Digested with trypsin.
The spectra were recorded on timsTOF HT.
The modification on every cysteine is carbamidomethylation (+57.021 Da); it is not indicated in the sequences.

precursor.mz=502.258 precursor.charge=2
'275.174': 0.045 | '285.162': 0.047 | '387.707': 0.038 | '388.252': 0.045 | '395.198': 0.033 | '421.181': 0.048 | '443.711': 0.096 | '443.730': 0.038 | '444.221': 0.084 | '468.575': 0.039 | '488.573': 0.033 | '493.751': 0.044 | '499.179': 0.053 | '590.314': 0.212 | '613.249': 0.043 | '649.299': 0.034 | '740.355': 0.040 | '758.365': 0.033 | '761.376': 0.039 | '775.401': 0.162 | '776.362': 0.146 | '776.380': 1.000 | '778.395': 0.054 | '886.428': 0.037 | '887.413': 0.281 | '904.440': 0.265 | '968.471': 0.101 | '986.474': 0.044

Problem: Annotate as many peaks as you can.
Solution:
275.174 y_2
388.252 y_3
443.711 y_8-H2O(2+)
493.751 prec-NH3(2+)
590.314 y_5
758.365 y_7-H2O
776.380 y_7
886.428 y_8-H2O
887.413 y_8-NH3
904.440 y_8

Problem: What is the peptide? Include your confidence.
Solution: VQGESN(+0.98)IQK
How sure: 95%

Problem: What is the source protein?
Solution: Internal (Core) protein (A0A6M4B765, Pseudomonas phage), residues 240 to 248.

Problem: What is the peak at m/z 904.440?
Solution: Ion: y_8. m/z: 904.440. Corresponds to the last 8 residues (QGESNIQK), charge 1+.

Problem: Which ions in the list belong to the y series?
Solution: y2, y3, y5, y7 and y8.

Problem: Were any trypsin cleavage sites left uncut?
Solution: Zero missed sites.